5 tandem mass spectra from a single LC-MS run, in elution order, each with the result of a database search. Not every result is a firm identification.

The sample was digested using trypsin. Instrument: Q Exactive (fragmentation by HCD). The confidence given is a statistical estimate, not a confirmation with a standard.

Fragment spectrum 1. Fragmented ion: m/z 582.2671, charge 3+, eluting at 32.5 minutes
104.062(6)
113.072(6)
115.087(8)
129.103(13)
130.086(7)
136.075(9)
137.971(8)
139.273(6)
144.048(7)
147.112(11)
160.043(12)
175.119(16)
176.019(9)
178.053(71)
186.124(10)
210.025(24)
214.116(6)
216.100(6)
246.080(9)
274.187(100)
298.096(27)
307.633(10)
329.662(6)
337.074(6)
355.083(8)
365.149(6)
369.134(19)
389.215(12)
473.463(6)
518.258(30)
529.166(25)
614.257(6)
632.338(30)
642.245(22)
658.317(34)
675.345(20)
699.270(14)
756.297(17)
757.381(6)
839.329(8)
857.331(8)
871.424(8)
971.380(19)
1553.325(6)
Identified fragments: 175.119 [y(1)]; 216.100 [internal GGT]; 274.187 [y(2)]; 298.096 [b(2)]; 369.134 [b(3)]; 389.215 [y(3)]; 518.258 [y(4)]; 529.166 [b(4)]; 614.257 [a(5)]; 642.245 [b(5)]; 699.270 [b(6)]; 756.297 [b(7)]; 839.329 [b(8)-H2O]; 871.424 [y(7)-NH3]
Proposed sequence: C[Carbamidomethyl]HAC[Carbamidomethyl]IGGTN[Deamidated]VREDVR
Reliability: 85%
Runners-up: C[Carbamidomethyl]HAC[Carbamidomethyl]IGGTNVREDVR selected as M+1, 5%
PTMs: carbamidomethylation on C1, carbamidomethylation on C4 and deamidation on N9
Precursor error: +0.8 ppm
Measured neutral mass: 1743.779 Da

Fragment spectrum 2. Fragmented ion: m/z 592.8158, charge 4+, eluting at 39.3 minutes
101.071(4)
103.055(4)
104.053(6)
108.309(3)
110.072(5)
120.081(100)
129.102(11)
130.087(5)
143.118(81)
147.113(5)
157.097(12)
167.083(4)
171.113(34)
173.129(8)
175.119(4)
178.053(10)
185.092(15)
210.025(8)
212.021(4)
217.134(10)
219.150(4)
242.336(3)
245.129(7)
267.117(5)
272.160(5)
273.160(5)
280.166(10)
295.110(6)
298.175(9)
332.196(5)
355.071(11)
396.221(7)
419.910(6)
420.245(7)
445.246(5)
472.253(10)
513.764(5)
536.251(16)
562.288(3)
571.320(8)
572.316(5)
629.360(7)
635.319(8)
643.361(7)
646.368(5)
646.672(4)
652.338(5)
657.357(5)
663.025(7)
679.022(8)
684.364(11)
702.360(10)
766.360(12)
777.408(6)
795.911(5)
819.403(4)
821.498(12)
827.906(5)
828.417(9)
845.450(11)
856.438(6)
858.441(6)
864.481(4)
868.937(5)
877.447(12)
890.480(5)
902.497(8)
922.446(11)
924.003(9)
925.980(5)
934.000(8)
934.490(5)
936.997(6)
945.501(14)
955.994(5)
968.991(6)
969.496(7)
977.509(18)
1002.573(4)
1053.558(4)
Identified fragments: 101.071 [Imm-Q]; 104.053 [Imm-M]; 110.072 [Imm-H]; 120.081 [Imm-F]; 129.102 [y(1)-H2O]; 130.087 [y(1)-NH3]; 143.118 [a(2)]; 147.113 [y(1)]; 157.097 [internal VG]; 167.083 [internal PS-H2O]; 171.113 [b(2)]; 185.092 [internal PS]; 217.134 [internal FP-CO]; 245.129 [internal FP]; 280.166 [internal PSI-H2O]; 298.175 [internal PSI]; 332.196 [y(3)]; 445.246 [internal FPSI]; 472.253 [y(5)-CH4SO]; 536.251 [y(5)]; 571.320 [y(6)-CH4SO]; 635.319 [y(6)]; 684.364 [y(19)³⁺]; 702.360 [y(7)-CH4SO]; 766.360 [y(7)]; 819.403 [y(15)-NH3²⁺]; 827.906 [y(15)²⁺]; 845.450 [y(16)-CH4SO²⁺]; 868.937 [y(16)-NH3²⁺]; 877.447 [y(16)²⁺]; 922.446 [y(9)]; 934.000 [y(17)²⁺]; 936.997 [b(18)-NH3²⁺]; 945.501 [b(18)²⁺]; 968.991 [y(18)-NH3²⁺]; 969.496 [y(18)-NH3²⁺ 13C]; 977.509 [y(18)²⁺]
Proposed sequence: AVFPSIVGR[Deamidated]PRHQGVMVGM[Oxidation]GQK
Reliability: 50%
Runners-up: AVFPSIVGRPR[Deamidated]HQGVMVGM[Oxidation]GQK, 35%; AVFPSIVGRPRHQ[Deamidated]GVMVGM[Oxidation]GQK, 15%
Measured neutral mass: 2367.234 Da

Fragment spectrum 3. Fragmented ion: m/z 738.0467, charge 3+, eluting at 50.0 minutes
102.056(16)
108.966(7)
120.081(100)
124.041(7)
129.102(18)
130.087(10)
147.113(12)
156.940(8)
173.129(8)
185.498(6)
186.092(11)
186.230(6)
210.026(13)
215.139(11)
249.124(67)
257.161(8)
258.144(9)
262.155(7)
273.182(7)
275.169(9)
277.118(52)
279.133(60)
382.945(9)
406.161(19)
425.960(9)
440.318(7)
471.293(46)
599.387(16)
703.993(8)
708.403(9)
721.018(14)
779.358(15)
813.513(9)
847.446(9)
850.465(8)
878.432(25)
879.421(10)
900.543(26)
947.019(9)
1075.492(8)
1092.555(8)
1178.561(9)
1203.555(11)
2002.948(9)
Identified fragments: 102.056 [Imm-E]; 120.081 [Imm-F]; 129.102 [y(1)-H2O]; 130.087 [y(1)-NH3]; 147.113 [y(1)]; 215.139 [internal TL]; 249.124 [a(2)]; 257.161 [y(2)-H2O]; 258.144 [y(2)-NH3]; 275.169 [y(2)]; 277.118 [b(2)]; 406.161 [b(3)]; 471.293 [y(4)]; 599.387 [y(5)]; 813.513 [y(7)]; 847.446 [y(14)²⁺]; 900.543 [y(8)]
Proposed sequence: FEELN[Deamidated]M[Oxidation]DLFRSTLKPVQK
Reliability: 90%
PTMs: deamidation on N5 and oxidation on M6
Precursor error: -2.8 ppm
Measured neutral mass: 2211.118 Da

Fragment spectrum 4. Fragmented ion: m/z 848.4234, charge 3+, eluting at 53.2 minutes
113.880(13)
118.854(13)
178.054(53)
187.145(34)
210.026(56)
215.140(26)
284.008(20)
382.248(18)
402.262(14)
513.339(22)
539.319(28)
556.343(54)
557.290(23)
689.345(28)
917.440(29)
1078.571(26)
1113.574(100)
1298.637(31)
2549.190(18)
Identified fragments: 187.145 [a(2)]; 215.140 [b(2)]; 557.290 [y(10)²⁺]; 689.345 [y(6)]; 917.440 [y(8)]; 1113.574 [y(10)]
Proposed sequence: TIAMDGTEGLVRGQ[Deamidated]PVLDC[Carbamidomethyl]GSPIR
Reliability: 50%
Runners-up: TIAMDGTEGLVRGQPVLDC[Carbamidomethyl]GSPIR selected as M+1, 10%
Measured neutral mass: 2542.248 Da

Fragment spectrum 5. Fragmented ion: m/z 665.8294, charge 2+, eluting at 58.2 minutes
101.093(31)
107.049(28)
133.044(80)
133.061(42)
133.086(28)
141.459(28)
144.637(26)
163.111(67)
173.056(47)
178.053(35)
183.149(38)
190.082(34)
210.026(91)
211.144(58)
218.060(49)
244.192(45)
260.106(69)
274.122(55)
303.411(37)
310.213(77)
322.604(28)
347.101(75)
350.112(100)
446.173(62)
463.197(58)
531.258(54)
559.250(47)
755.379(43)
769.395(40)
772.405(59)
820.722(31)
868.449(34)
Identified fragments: 133.044 [Imm-C(cam)]; 133.061 [y(1)]; 173.056 [y(2)-NH3]; 190.082 [y(2)]; 260.106 [b(2)]; 310.213 [internal PIV]; 347.101 [internal C[Carbamidomethyl]EG]; 350.112 [y(3)]; 446.173 [b(4)]; 463.197 [y(4)]; 531.258 [a(5)]; 559.250 [b(5)]; 755.379 [y(7)-NH3]; 769.395 [b(7)]; 772.405 [y(7)]; 868.449 [b(8)]
Proposed sequence: VC[Carbamidomethyl]EGIPIVLC[Carbamidomethyl]GN
Reliability: 99%
PTMs: carbamidomethylation on C2 and carbamidomethylation on C10
Precursor error: +1.6 ppm
Measured neutral mass: 1329.644 Da